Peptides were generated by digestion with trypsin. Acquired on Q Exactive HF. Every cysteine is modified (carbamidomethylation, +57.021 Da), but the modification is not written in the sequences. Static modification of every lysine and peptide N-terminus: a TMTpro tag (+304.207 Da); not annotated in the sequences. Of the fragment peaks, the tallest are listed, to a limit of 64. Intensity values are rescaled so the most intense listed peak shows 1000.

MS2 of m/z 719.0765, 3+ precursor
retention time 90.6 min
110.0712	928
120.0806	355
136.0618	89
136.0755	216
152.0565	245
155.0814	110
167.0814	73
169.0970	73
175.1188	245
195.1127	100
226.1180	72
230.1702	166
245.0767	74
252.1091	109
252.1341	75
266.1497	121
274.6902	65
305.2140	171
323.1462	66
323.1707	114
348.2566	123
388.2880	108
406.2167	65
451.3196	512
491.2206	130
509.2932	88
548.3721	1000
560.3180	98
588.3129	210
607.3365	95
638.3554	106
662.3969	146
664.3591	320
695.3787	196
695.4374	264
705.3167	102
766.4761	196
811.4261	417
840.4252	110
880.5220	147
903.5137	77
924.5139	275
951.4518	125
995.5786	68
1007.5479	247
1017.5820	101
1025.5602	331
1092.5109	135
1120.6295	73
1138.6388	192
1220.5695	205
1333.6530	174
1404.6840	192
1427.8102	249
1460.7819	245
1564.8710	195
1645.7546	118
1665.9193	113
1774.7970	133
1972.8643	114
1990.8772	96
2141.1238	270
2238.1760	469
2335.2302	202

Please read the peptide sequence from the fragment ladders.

For the precursor at m/z 719.0765 in charge state 3+, the neutral mass is 2154.208 Da.

y ions, from the C-terminus, starting at water plus a proton (19.018):
y1 451.3196: +432.3018 = K(+304.21)
y2 548.3721: +97.0525 = P
y3 695.4374: +147.0653 = F
y4 766.4761: +71.0387 = A
y5 880.5220: +114.0459 = N
y6 1017.5820: +137.0600 = H
Difference between MH+ and the last y ion: 1137.63 = a gap that this step does not resolve

b series, N-terminal end first, starting from the mass of a proton (1.007):
b 607.3365: +606.3292 = a gap that this step does not resolve
b 664.3591: +57.0226 = G
b 811.4261: +147.0670 = F
b 924.5139: +113.0878 = L/I
b 1025.5602: +101.0463 = T
b 1138.6388: +113.0786 = L/I
b 1460.7819: +322.1431 = a gap that this step does not resolve
From the final b ion to the whole peptide (MH+ minus water): 676.42 = a gap that this step does not resolve

So far the sequence reads (606.3292 Da)GFLTLHNAFPK, with masses in place of the unread parts. Mass does not tell L from I, so L stands for either.

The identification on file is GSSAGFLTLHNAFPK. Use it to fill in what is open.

606.3292: [TMTpro]-GSSA, 606.330 by calculation
Total: 2154.208 Da calculated, 2154.208 Da from the precursor.

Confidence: 0.99
Peak annotations: 110.0712 imm H | 120.0806 imm F | 252.1091 internal HN | 274.6902 y2^2 | 305.2140 intact tag | 323.1462 internal HNA | 451.3196 y1 | 509.2932 y6^2 | 548.3721 y2 | 607.3365 b4 | 638.3554 b10^2 | 664.3591 b5 | 695.3787 b11^2 | 695.4374 y3 | 766.4761 y4 | 811.4261 b6 | 880.5220 y5 | 924.5139 b7 | 1007.5479 b8-H2O | 1017.5820 y6 | 1025.5602 b8 | 1120.6295 b9-H2O | 1138.6388 b9 | 1460.7819 b12